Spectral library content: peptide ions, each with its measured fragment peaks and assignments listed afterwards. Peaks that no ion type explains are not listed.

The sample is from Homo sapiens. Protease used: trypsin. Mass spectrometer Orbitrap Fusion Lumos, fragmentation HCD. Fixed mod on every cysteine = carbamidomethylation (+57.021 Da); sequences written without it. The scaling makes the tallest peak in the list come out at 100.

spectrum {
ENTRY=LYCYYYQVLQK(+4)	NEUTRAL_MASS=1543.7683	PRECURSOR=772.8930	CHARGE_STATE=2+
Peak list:
peak(151.138, 13.4) = y1
peak(249.160, 100.0) = a2
peak(277.155, 52.1) = b2
peak(296.106, 27.7) = int(YC-CO)
peak(324.102, 32.3) = int(YC)
peak(392.281, 22.5) = y3
peak(437.185, 53.5) = b3
peak(491.349, 20.9) = y4
peak(619.407, 20.3) = y5
peak(782.470, 69.5) = y6
peak(945.534, 57.3) = y7
peak(1108.595, 52.9) = y8
peak(1268.629, 65.2) = y9
peak(1431.699, 12.7) = y10
}
Certainty: 0.99

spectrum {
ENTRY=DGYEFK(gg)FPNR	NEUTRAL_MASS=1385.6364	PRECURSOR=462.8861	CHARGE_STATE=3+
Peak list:
peak(175.119, 12.8) = y1
peak(193.610, 10.4) = y3++
peak(289.163, 9.3) = y2
peak(336.119, 13.3) = b3
peak(386.215, 100.0) = y3
peak(533.283, 42.2) = y4
peak(636.312, 7.3) = y9++
}
Certainty: 0.99

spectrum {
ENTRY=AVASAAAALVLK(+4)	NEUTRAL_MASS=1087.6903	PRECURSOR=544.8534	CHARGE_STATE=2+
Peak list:
peak(143.118, 84.8) = a2
peak(151.137, 23.7) = y1
peak(171.113, 81.0) = b2
peak(311.168, 24.9) = b4-H2O
peak(363.291, 25.0) = y3
peak(450.795, 23.2) = y10-H2O++
peak(689.480, 39.5) = y7
peak(760.509, 22.6) = y8
peak(847.556, 41.8) = y9
peak(918.590, 100.0) = y10
}
Certainty: 0.99